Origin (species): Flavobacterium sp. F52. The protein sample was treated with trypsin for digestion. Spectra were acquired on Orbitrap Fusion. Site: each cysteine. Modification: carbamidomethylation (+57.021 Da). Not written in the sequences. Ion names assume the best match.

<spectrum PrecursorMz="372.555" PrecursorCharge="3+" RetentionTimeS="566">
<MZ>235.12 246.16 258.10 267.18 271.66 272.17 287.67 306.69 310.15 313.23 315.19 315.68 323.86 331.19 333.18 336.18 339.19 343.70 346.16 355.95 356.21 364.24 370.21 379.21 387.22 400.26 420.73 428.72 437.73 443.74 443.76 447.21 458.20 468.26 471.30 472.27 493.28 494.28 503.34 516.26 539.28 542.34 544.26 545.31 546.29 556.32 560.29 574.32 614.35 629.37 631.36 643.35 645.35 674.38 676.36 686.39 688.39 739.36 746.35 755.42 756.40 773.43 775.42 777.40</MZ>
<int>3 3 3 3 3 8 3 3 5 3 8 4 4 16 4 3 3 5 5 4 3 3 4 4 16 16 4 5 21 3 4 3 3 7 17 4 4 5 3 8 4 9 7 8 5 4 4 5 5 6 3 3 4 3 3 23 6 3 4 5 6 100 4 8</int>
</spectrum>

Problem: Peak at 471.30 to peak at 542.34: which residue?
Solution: It works out to 71.04, which fits alanine (A) (residue mass 71.04).

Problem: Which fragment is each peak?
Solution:
m/z 272.17: y2 +PR
m/z 400.26: y3 +K
m/z 471.30: y4 +A
m/z 542.34: y5 +A
m/z 629.37: y6 +S
m/z 315.19: y6 2+
m/z 686.39: y7 +G
m/z 343.70: y7 2+
m/z 773.43: y8 +S
m/z 387.22: y8 2+
m/z 443.76: y9 2+ +I
m/z 494.28: y10 2+ +T
m/z 574.32: b6
m/z 645.35: b7 +A
m/z 755.42: y8-H2O
m/z 756.40: y8-NH3
m/z 556.32: b6-H2O

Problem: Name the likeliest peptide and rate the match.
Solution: KTISGSAAKPR
Probability correct: 99%
Also possible: none close

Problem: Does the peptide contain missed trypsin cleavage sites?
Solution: The missed-cleavage count is 1, with no cut after K1.